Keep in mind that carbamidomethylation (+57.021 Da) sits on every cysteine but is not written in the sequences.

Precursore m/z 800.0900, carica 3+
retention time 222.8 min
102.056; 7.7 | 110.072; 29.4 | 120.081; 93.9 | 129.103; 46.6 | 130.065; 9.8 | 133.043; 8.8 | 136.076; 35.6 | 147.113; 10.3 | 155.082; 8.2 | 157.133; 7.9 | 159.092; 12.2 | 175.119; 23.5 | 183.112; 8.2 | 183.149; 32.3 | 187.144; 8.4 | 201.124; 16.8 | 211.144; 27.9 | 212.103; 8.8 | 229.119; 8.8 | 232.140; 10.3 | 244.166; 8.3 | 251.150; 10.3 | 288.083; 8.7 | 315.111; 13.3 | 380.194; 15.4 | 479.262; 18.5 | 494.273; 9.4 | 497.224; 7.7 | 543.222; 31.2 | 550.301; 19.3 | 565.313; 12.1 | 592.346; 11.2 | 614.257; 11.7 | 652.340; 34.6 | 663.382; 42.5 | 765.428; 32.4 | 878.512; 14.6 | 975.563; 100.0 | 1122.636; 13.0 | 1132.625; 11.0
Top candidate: IHEVLAPGCLDAFPLLSAYVGR
Reliability: 0.99
Not ruled out: none in contention
Modified residues: only the fixed ones
Calculated monoisotopic mass: 2397.2515 Da
Source protein: Glutathione S-transferase P (GSTP1, P09211)
Species: Homo sapiens
Observed mass: 2397.248 Da
Order not shown by the fragments: I1-H2, P7-A12, Y19-V20
Interpreted peaks: 102.056 -> Imm-E; 110.072 -> Imm-H; 120.081 -> Imm-F; 133.043 -> Imm-C(cam); 136.076 -> Imm-Y; 155.082 -> internal-PG; 175.119 -> y1; 183.112 -> internal-LS-H2O; 183.149 -> internal-PL-CO; 201.124 -> internal-LS; 211.144 -> internal-PL; 229.119 -> internal-EV; 232.140 -> y2; 251.150 -> b2; 315.111 -> internal-PGC; 380.194 -> b3; 479.262 -> b4; 494.273 -> y4; 543.222 -> internal-PGCLD; 565.313 -> y5; 592.346 -> b5; 614.257 -> internal-PGCLDA; 652.340 -> y6; 663.382 -> b6; 765.428 -> y7; 878.512 -> y8; 975.563 -> y9; 1122.636 -> y10

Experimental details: Organism(s): Homo sapiens. These are HCD spectra.